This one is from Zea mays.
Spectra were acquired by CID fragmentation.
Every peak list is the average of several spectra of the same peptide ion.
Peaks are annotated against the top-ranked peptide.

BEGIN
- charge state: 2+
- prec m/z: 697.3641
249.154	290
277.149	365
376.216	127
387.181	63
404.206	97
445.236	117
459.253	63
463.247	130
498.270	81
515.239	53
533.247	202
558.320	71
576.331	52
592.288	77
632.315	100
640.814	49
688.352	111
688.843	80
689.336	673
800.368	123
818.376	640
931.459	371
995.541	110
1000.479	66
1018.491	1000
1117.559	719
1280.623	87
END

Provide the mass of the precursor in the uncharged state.
From (m/z − 1.00728) × 2 we get 1392.714 Da.

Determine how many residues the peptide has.
The peptide is 12 residues long.

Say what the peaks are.
ion	m/z
y3+ +QEK	404.206
y4+ +E	533.247
y5+ +V	632.315
y6+ +G	689.336
y7+ +E	818.376
y8+ +L	931.459
y9+ +S	1018.491
y10+ +V	1117.559
y11+ +Y	1280.623
y11++	640.814
b2+ +IY	277.149
b3+ +V	376.216
b4+ +S	463.247
b5+ +L	576.331
y3-NH3+	387.181
y4-H2O+	515.239
y7-H2O+	800.368
y9-H2O+	1000.479
b4-H2O+	445.236
b5-H2O+	558.320
a2+	249.154
prec-H2O++	688.352
prec-NH3++	688.843

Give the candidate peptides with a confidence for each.
IYVSLEGVEQEK
Conf.: 99%

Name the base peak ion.
m/z 1018.491 is assigned as y9+, that is, the last 9 residues (SLEGVEQEK), charge 1+.

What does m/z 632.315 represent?
m/z: 632.315 | Ion: y5+ | Description: the last 5 residues (VEQEK), charge 1+

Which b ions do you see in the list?
b2, b3, b4 and b5.